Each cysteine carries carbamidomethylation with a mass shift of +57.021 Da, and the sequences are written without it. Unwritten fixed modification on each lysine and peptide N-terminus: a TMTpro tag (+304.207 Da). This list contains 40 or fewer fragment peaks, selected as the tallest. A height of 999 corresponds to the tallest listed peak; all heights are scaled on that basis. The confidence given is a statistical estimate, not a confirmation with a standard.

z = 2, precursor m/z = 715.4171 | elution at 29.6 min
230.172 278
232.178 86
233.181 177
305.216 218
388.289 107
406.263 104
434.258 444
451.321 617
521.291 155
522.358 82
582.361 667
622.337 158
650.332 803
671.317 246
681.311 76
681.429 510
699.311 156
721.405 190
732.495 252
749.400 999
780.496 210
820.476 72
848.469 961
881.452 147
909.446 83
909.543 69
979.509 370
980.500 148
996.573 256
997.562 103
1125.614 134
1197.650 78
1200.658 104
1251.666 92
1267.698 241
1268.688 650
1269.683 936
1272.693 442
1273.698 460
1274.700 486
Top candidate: ESEVVMK, 0.99
Modifications: only the fixed ones
Monoisotopic mass: 1428.8143 Da
Intensity explained: 55%
Bond coverage: 6 of 6
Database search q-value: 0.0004
Protein: ATP-binding cassette sub-family F member 3 (ABCF3, Q9NUQ8)
Position in protein: 473-479
Species: Homo sapiens
Precursor neutral mass: 1428.820 Da
Order not shown by the fragments: none
Fragment annotation: 305.216 intact tag; 406.263 a1; 434.258 b1; 451.321 y1; 521.291 b2; 582.361 y2; 622.337 a3; 650.332 b3; 681.429 y3; 721.405 a4; 749.400 b4; 780.496 y4; 820.476 a5; 848.469 b5; 909.543 y5; 979.509 b6; 996.573 y6

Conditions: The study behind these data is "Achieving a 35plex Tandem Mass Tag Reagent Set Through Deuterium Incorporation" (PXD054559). Sample organism: Homo sapiens. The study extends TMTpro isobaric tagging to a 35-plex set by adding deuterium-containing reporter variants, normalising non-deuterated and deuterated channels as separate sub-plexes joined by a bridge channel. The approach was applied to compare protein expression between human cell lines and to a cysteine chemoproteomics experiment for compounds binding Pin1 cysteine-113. Sample details: material: cells. The protease used was trypsin. Fragmentation type: HCD.